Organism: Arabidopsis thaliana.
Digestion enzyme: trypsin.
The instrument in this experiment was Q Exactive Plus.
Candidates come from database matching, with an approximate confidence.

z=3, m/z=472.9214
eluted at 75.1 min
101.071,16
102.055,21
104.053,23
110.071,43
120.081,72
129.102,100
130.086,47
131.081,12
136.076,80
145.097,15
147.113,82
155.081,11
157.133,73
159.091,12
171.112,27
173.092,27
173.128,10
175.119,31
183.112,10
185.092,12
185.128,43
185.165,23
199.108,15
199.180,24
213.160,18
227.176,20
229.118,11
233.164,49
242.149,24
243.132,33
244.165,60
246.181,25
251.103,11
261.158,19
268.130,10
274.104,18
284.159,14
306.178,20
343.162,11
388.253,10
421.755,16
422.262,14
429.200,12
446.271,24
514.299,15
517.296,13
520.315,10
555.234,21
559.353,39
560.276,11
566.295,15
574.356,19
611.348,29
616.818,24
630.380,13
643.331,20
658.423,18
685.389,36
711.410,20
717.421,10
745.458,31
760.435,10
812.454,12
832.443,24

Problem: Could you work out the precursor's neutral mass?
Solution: 1415.742 Da, from (m/z − 1.00728) × 3.

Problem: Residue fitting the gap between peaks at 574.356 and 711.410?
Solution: The distance between the peaks is 137.054, which fits the residue mass of histidine (H), 137.059.

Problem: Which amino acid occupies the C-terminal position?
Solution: Lysine [K].

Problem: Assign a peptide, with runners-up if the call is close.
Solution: LATGDFTHSQLVK
Probability: 0.99

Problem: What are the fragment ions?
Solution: 101.07: imm. Q; 110.07: imm. H; 120.08: imm. F; 129.10: y1-H2O; 130.09: y1-NH3; 147.11: y1; 157.13: a2; 185.13: b2; 244.17: y4++; 246.18: y2; 274.10: int. TGD; 566.30: y10++; 574.36: y5; 616.82: y11++; 643.33: y12-H2O++; 711.41: y6; 812.45: y7